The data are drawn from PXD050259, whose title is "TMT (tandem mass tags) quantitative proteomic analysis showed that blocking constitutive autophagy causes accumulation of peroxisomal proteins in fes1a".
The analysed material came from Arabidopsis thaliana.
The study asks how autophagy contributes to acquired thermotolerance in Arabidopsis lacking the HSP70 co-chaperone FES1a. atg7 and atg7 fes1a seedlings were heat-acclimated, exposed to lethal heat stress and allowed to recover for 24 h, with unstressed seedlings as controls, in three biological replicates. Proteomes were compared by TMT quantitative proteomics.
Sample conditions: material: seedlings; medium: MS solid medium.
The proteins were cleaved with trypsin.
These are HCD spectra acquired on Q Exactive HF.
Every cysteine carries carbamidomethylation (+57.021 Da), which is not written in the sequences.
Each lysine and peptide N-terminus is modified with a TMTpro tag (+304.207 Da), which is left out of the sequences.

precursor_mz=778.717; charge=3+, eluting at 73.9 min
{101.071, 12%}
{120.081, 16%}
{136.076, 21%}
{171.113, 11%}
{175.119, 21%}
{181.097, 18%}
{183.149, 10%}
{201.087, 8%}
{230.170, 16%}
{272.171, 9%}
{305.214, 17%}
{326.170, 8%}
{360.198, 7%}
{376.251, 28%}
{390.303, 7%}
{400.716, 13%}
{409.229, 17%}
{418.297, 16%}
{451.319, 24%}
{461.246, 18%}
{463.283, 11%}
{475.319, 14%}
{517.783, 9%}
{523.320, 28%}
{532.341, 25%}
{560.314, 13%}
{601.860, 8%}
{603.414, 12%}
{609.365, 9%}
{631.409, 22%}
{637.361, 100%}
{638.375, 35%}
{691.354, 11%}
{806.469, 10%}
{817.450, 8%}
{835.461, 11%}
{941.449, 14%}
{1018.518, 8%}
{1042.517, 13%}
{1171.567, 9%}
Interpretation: AFNPTQAEETYSMVTANR 99%
PTMs: only the fixed ones
Calculated mass: 2333.1283 Da
Explained intensity: 51%
Bond coverage: 10 of 17
Protein match: Photosystem II D2 protein (psbD, P56761)
Protein's organism: Arabidopsis thaliana
Labelled peaks:
ion	m/z
b3	637.361
b1	376.251
b2	523.320
y1	175.119
immonium Y	136.076
y4	461.246
intact tag	305.214
immonium F	120.081
y8	941.449
y5	560.314
immonium Q	101.071
y6	691.354
b5	835.461
a3	609.365
b5-H2O	817.450
AE internal	201.087
y3	360.198